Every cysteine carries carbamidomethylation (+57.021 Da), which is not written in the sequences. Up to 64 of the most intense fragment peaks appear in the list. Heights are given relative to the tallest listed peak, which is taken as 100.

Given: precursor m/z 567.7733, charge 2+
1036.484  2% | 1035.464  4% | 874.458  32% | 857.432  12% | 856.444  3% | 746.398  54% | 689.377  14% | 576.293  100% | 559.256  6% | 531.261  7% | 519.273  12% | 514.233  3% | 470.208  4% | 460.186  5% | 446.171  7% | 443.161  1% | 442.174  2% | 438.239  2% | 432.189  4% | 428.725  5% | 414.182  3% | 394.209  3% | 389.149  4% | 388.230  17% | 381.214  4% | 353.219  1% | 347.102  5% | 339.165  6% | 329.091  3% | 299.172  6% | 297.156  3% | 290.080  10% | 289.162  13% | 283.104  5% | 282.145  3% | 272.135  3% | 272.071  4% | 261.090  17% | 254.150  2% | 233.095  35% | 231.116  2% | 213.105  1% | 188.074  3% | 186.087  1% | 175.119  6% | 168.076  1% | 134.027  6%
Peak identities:
- y1, 175.119
- y2, 289.162
- y3, 388.230
- y4, 519.273
- y5, 576.293
- y6, 689.377
- y7, 746.398
- y9, 1035.464
- b3, 389.149
- b4, 446.171
- b5, 559.256
- y2-NH3, 272.135
- a5, 531.261
- MV internal, 231.116
- CQ[+0.9840] internal, 290.080
- CQ[+0.9840]G internal, 347.102
- CQ[+0.9840]GI internal, 460.186
Best hit: VCQ[+0.9840]GIGMVNR
Probability correct: 99%
Modifications: deamidation on Q3
Elemental formula: C45H79N15O15S2
Calculated monoisotopic mass: 1133.5321 Da
Error: -0.1 ppm
Source protein: Peptidyl-prolyl cis-trans isomerase-like 1 (PPIL1, Q9Y3C6)
Taxon: Homo sapiens

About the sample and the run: Sample source (organism): Homo sapiens. The proteins were cleaved with trypsin. Fragmentation method: HCD.